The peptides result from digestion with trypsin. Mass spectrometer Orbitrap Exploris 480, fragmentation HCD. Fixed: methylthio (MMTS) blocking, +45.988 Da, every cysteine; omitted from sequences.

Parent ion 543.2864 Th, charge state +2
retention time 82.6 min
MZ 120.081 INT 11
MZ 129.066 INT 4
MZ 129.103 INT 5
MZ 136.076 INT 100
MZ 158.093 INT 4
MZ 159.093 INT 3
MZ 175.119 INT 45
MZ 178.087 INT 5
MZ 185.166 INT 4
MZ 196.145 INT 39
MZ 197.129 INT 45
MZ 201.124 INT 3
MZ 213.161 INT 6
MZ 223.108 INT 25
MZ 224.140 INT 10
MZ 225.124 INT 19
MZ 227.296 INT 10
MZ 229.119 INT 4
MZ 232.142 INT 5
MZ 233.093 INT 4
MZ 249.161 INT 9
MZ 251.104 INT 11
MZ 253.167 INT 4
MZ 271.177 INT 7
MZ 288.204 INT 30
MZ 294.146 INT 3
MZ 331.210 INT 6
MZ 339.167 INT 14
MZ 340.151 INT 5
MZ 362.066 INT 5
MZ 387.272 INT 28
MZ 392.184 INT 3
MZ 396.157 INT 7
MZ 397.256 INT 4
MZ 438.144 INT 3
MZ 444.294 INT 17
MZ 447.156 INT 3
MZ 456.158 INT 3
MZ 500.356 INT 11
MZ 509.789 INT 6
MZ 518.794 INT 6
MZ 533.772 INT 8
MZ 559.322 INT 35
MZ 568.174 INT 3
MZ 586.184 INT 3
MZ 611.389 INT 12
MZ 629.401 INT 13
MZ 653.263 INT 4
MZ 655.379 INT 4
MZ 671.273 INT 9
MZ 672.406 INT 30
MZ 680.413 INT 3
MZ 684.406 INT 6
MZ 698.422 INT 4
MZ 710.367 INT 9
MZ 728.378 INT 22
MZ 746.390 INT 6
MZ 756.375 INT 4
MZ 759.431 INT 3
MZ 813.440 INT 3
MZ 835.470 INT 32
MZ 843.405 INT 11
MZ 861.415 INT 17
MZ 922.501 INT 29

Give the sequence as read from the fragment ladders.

At charge 2+, a precursor m/z of 543.2864 gives a neutral mass of 1084.558 Da.

From the C-terminus, the y series, with water plus one proton (19.018) as its origin:
y1 175.119: +156.101 = R
y2 232.142: +57.023 = G
y3 331.210: +99.068 = V
y4 444.294: +113.084 = L/I
y5 559.322: +115.028 = D
y6 672.406: +113.084 = L/I
y7 835.470: +163.064 = Y
y8 922.501: +87.031 = S
From the end of the y ladder to the whole peptide (MH+): 163.06 = Y

The peptide comes out as YSYLDIVGR, calculated mass 1084.555 Da. Note that the steps do not separate L from I.

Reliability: secure, 99%
Assignments:
136.08: imm. Y
158.09: y1-NH3
175.12: y1
185.17: internal-IV-CO
201.12: internal-LD-CO
213.16: internal-IV
223.11: a2
229.12: internal-LD
232.14: y2
233.09: b2-H2O
251.10: b2
331.21: y3
392.18: internal-YLD
396.16: b3-H2O
444.29: y4
559.32: y5
655.38: y6-NH3
672.41: y6
835.47: y7
922.50: y8